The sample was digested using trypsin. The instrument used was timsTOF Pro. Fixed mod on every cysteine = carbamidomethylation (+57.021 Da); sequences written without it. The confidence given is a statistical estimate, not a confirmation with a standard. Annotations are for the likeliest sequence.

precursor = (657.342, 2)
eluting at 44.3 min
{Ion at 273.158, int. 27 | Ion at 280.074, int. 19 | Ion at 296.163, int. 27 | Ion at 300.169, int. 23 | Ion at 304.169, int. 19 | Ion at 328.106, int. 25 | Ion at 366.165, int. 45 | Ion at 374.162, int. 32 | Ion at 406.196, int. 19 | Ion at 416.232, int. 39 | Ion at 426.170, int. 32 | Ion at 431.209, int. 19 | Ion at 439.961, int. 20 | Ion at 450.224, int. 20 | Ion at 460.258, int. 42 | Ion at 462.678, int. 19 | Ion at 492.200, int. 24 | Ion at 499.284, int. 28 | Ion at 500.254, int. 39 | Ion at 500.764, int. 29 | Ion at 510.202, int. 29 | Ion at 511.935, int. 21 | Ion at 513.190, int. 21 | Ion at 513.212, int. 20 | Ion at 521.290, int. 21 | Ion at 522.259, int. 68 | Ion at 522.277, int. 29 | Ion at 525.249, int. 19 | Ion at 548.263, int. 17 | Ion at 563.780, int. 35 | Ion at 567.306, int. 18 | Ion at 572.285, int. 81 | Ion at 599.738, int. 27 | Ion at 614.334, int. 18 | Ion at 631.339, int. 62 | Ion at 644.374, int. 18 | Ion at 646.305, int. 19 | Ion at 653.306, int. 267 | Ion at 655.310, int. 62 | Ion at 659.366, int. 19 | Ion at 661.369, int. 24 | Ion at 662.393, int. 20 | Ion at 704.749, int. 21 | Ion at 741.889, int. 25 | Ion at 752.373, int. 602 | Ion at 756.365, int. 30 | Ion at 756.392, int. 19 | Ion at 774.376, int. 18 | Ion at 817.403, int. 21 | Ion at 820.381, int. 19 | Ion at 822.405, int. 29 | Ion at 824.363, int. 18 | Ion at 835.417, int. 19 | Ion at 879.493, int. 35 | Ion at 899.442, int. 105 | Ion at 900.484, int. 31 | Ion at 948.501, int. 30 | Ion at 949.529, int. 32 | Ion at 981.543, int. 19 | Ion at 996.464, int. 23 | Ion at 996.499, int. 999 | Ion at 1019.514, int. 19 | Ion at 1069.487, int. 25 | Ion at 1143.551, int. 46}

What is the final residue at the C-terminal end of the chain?
Tyrosine, symbol Y.

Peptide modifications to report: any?
Negative.

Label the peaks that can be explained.
y(3) +PSY (366.165); y(5) +MR (653.306); y(6) +V (752.373); y(7) +F (899.442); y(7)^2 (450.224); y(8) +P (996.499); y(9)^2 +F (572.285); b(6) (661.369); b(8) +MR (948.501); b(3)-18 (300.169); PFVMR internal (631.339)

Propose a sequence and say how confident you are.
IGFPFVMRPSY
Assignment confidence: high